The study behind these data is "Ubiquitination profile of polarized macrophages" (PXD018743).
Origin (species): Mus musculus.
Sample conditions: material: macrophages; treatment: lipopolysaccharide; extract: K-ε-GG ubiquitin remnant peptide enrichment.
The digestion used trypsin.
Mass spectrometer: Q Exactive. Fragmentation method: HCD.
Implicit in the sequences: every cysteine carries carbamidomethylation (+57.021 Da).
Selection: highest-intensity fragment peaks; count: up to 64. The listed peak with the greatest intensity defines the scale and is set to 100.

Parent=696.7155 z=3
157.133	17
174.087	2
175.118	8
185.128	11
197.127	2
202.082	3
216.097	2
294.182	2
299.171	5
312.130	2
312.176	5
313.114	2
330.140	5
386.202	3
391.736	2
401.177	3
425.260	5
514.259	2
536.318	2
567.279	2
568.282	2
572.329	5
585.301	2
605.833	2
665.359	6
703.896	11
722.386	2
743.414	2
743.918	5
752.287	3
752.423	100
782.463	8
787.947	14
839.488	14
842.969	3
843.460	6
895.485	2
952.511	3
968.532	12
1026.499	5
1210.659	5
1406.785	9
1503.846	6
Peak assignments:
* 175.118 = y1
* 312.176 = y2
* 425.260 = y3
* 572.329 = y4
* 782.463 = y6
* 391.736 = y6++
* 839.488 = y7
* 968.532 = y8
* 1210.659 = y9
* 605.833 = y9++
* 1406.785 = y11
* 703.896 = y11++
* 1503.846 = y12
* 752.423 = y12++
* 787.947 = y13++
* 895.485 = y15++
* 952.511 = y16++
* 185.128 = b2
* 299.171 = b3
* 386.202 = b4
* 514.259 = b5
* 585.301 = b6
* 743.414 = y12-H2O++
* 743.918 = y12-NH3++
* 842.969 = y14-H2O++
* 843.460 = y14-NH3++
* 567.279 = b6-H2O
* 157.133 = a2
* 174.087 = int. NS-CO
* 197.127 = int. PV
* 202.082 = int. NS
* 216.097 = int. SQ
* 294.182 = int. PPV
* 312.130 = int. NSQ-H2O
* 330.140 = int. NSQ
* 401.177 = int. NSQA
* 536.318 = int. PPVK(gg)
* 665.359 = int. PPVK(gg)E
* 722.386 = int. PPVK(gg)EG
What it could be:
1. ALNSQAPPVK(gg)EGPLFIHR (99%)
Chemical formula: C94H150N28O26
Error: -1.4 ppm
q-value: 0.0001
Neutral mass: 2087.125 Da